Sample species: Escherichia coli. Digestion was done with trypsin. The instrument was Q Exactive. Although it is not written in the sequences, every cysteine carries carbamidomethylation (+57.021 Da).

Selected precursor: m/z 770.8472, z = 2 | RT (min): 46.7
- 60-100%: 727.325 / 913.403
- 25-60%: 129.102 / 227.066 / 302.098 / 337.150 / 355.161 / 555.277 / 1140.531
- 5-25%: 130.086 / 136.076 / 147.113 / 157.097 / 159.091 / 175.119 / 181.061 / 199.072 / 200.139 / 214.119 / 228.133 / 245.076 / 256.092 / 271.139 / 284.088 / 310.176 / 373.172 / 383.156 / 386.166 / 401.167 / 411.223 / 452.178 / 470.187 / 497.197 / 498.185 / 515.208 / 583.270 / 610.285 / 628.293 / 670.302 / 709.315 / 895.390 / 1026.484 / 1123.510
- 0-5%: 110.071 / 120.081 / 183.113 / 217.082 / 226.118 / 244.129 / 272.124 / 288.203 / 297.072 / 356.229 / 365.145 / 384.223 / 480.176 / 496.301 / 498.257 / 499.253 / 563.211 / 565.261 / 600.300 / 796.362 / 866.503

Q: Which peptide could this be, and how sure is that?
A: EDGVNIWGDGSTYK (prob. 99%)

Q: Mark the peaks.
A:
y1-18: 129.102
y1-17: 130.086
imm(Y): 136.076
y1: 147.113
int GV: 157.097
imm(W): 159.091
int NI-28: 200.139
int VN: 214.119
a2: 217.082
b2-18: 227.066
int NI: 228.133
b2: 245.076
int GVN: 271.139
int DGV: 272.124
b3-18: 284.088
b3: 302.098
y2: 310.176
y7-18^2+: 355.161
a4: 373.172
b4-18: 383.156
int GVNI: 384.223
int DGVN: 386.166
b4: 401.167
y3: 411.223
b5-18: 497.197
b5-17: 498.185
y4: 498.257
b5: 515.208
y5: 555.277
a6: 600.300
b6-18: 610.285
b6: 628.293
y6: 670.302
y7-18: 709.315
y7: 727.325
b7-18: 796.362
y8-18: 895.390
y8: 913.403
y9: 1026.484
y10-17: 1123.510
y10: 1140.531

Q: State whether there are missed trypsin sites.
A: It has none.

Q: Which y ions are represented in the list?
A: y1, y2, y3, y4, y5, y6, y7, y8, y9 and y10.